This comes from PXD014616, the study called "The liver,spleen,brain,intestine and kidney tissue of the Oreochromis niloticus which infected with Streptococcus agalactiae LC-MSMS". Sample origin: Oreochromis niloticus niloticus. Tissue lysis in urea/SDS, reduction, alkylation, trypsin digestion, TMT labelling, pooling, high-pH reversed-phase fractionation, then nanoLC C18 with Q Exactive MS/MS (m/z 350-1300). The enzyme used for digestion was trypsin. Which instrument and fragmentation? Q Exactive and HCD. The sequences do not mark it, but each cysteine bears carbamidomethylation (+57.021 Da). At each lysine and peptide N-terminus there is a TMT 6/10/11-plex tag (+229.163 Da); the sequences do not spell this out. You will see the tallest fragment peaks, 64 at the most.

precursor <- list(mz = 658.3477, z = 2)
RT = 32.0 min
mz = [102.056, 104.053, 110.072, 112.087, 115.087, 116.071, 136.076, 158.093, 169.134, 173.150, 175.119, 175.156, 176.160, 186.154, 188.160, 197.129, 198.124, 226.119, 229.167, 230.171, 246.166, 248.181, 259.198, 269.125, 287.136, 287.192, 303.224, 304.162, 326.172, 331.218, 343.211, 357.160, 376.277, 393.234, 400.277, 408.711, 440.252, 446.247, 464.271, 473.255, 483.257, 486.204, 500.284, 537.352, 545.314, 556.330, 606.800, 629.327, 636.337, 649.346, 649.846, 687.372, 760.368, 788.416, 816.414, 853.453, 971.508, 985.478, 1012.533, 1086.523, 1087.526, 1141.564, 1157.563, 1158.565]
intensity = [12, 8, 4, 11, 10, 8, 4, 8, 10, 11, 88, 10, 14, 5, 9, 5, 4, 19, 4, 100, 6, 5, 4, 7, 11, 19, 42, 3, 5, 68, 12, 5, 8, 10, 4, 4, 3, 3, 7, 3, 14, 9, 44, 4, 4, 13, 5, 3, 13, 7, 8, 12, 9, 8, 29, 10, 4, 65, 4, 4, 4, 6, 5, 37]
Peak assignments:
tag ion: 230.171
y1: 175.119
b1: 331.218
y8: 985.478
y4: 500.284
a1: 303.224
b5: 816.414
int PQ: 226.119
y4-NH3: 483.257
b3: 556.330
b4: 687.372
immonium E: 102.056
immonium R-NH3: 112.087
y2-NH3: 287.136
int PV-CO: 169.134
y6: 760.368
int PQME: 486.204
a5: 788.416
immonium M: 104.053
prec-H2O++ isotope: 649.846
y1-NH3: 158.093
prec-H2O++: 649.346
int PV: 197.129
int PQM: 357.160
int EPV: 326.172
b7: 1012.533
a2: 400.277
int PQ-CO: 198.124
y5: 629.327
y2: 304.162
Candidates:
#1 TPQMEPVER [0.99]
Modified residues: only the fixed ones | Theoretical neutral mass: 1314.6805 Da | Share of listed intensity explained: 70%